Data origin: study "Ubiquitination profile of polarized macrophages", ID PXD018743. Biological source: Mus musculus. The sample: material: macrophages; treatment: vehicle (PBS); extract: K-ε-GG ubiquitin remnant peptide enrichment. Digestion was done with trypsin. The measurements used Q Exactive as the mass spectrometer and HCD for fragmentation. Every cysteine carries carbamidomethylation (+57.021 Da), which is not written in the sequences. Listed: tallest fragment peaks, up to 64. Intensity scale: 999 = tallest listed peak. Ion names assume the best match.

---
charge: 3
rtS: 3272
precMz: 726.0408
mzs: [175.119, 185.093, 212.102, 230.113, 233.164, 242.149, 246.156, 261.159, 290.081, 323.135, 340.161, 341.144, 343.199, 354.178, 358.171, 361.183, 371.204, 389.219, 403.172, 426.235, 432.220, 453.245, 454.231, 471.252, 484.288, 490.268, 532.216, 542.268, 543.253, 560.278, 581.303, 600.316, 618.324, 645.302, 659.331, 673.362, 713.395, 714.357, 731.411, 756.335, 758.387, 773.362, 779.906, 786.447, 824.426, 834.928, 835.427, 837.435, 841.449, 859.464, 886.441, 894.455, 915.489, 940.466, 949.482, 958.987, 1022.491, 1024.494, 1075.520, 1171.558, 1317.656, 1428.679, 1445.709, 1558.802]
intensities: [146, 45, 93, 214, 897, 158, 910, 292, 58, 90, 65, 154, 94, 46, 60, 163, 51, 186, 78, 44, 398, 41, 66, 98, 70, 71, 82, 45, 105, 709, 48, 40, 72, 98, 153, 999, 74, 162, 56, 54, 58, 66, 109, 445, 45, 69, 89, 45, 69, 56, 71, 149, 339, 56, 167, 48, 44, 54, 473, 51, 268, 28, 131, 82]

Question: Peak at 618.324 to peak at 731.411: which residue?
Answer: That is a gap of 113.087, so it matches leucine or isoleucine (L/I) (residue mass 113.084).

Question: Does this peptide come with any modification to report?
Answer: Yes, it carries a diglycine remnant of ubiquitin on K8.

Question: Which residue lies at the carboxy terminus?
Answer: R = arginine.

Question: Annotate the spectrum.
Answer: 175.119 y1, 212.102 internal QT-H2O, 230.113 internal QT, 233.164 a2, 242.149 internal LQ, 246.156 y2, 261.159 b2, 290.081 internal CE, 340.161 internal QTQ-H2O, 343.199 internal LQT, 358.171 internal QTQ, 361.183 y3, 371.204 b3-H2O, 389.219 b3, 432.220 y4, 484.288 internal LQK(gg), 490.268 b4, 532.216 internal K(gg)CE, 542.268 y5-H2O, 543.253 y5-NH3, 560.278 y5, 600.316 b5-H2O, 618.324 b5, 645.302 internal K(gg)CEI, 659.331 y10 2+, 673.362 y6, 713.395 b6-H2O, 714.357 y11-H2O 2+, 731.411 b6, 779.906 y12 2+, 786.447 y7, 834.928 y13-H2O 2+, 835.427 y13-NH3 2+, 841.449 b7-H2O, 859.464 b7, 894.455 y14 2+, 915.489 y8, 949.482 y15-H2O 2+, 1075.520 y9, 1317.656 y10, 1428.679 y11-NH3, 1445.709 y11, 1558.802 y12

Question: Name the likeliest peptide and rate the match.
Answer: FLQTQLQK(gg)CEILQADAR
Confidence in the match: very high, 99%

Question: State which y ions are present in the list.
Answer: y1, y2, y3, y4, y5, y6, y7, y8, y9, y10, y11, y12 and y14.